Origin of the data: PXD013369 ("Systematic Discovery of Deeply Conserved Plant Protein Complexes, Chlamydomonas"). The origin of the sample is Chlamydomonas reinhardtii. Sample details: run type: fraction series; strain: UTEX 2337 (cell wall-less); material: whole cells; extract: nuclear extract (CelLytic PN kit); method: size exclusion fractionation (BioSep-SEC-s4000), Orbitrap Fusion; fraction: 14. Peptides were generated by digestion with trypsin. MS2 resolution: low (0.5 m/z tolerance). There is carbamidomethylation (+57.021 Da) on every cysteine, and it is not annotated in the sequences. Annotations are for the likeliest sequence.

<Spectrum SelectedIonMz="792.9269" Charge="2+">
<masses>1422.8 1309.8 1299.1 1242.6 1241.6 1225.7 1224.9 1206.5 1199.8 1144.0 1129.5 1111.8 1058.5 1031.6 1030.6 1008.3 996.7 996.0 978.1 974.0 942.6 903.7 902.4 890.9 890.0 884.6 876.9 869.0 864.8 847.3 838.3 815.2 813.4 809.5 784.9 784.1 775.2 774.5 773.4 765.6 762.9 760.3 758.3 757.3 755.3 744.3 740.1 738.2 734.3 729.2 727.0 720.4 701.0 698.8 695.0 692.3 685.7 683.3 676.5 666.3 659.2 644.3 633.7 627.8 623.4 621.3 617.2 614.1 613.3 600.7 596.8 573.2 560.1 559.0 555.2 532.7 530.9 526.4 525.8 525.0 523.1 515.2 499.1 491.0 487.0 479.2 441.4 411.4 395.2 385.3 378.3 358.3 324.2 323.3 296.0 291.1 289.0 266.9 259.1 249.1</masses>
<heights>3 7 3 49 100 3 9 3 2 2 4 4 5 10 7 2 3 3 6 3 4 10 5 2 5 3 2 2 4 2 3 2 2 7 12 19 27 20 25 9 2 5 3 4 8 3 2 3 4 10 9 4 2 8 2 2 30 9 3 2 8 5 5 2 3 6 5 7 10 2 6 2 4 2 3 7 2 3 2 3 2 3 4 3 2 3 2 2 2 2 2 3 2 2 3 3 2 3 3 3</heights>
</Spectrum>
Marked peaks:
y7: 773.4
y8 +E: 902.4
y9 +K: 1030.6
y11 +PN: 1241.6
y11^2: 621.3
y12^2 +K: 685.7
y13^2 +S: 729.2
b6: 555.2
b7 +K: 683.3
b13: 1309.8
y2-NH3: 259.1
y3-NH3: 358.3
parent-H2O^2: 784.1
y11+i: 1242.6
Peptide call: GASKPNKENVGQVTR, probability 0.99
Modifications: none
Molecular formula: C65H113N23O23
Calculated monoisotopic mass: 1583.8380 Da
Backbone bonds with an ion: 7 of 14
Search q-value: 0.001
Protein match: Large ribosomal subunit protein uL11c (CHLRE_10g423650v5, A8ICE4)
Organism: Chlamydomonas reinhardtii
Stretches of unproven order: G1-A2, P5-N6, N9-V13, T14-R15